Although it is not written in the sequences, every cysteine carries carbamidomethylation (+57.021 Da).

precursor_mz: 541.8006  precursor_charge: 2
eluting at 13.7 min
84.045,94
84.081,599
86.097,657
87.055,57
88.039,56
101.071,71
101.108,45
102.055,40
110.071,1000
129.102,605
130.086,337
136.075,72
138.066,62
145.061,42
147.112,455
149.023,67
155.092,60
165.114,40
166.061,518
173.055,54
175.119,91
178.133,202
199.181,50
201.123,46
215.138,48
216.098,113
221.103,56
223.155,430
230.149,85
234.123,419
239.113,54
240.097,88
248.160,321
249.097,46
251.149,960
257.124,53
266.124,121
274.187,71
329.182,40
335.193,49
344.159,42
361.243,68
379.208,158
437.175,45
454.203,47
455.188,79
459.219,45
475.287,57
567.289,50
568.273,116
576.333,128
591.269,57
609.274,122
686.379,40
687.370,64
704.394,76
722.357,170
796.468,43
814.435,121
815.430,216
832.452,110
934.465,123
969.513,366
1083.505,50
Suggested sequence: LHQQTNLTK [firm]
Mods: none
Calculated mass: 1081.5880 Da
Precursor mass error: -1.3 ppm
Explained intensity: 72%
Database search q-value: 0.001
Protein's organism: Schistosoma mansoni
Termini: one end was not made by the enzyme
Order taken from the database: none
Assigned peaks:
84.045,Imm-Q-NH3
84.081,Imm-K-NH3
86.097,Imm-L/I
87.055,Imm-N
101.071,Imm-Q
101.108,Imm-K
110.071,Imm-H
129.102,y(1)-H2O
130.086,y(1)-NH3
147.112,y(1)
215.138,internal LT
216.098,internal TN
223.155,a(2)
230.149,y(2)-H2O
248.160,y(2)
251.149,b(2)
257.124,internal QQ
266.124,internal HQ
329.182,internal TNL
344.159,internal QTN
361.243,y(3)
379.208,b(3)
475.287,y(4)
576.333,y(5)
686.379,y(6)-H2O
687.370,y(6)-NH3
704.394,y(6)
722.357,b(6)
814.435,y(7)-H2O
815.430,y(7)-NH3
832.452,y(7)
969.513,y(8)

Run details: The sample originates from Schistosoma mansoni. Experimental condition: material: male head; time: adult, 45 days after mouse infection; sex: male. Enzyme used for proteolysis: trypsin.